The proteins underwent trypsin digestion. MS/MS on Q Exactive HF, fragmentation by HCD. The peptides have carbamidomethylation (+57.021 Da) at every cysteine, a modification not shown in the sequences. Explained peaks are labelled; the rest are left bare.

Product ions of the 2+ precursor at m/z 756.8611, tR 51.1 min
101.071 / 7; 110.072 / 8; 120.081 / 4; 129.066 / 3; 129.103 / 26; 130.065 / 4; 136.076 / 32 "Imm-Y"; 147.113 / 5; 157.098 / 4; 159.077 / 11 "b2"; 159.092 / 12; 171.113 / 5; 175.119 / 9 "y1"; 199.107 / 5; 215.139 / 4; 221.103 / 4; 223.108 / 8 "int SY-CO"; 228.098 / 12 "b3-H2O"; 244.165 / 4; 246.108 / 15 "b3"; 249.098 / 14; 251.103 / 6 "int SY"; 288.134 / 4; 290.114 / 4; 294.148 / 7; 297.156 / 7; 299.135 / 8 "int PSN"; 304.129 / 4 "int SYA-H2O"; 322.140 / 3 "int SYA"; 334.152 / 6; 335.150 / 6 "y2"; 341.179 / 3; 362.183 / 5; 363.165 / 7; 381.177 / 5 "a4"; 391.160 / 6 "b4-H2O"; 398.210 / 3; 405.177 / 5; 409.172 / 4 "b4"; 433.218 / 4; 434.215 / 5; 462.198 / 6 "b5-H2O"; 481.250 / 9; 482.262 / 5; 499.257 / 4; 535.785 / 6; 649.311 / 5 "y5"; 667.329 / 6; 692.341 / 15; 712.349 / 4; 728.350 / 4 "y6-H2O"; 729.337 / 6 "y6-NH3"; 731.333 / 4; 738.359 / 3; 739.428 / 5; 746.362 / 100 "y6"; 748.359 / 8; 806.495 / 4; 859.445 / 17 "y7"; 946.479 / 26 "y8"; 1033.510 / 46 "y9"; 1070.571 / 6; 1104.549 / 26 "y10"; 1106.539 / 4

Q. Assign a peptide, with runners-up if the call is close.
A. TGSYASSLPSNLCR (99%)

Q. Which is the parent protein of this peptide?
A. Receptor-like protein kinase FERONIA (FER, Q9SCZ4), residues 509 to 522 (not unique: other genes encoding it, 4).

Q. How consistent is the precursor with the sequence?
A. Compared with the calculated m/z (756.8592), the error amounts to +2.5 ppm.

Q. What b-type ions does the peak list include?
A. b2, b3 and b4.

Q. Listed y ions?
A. y1, y2, y5, y6, y7, y8, y9 and y10.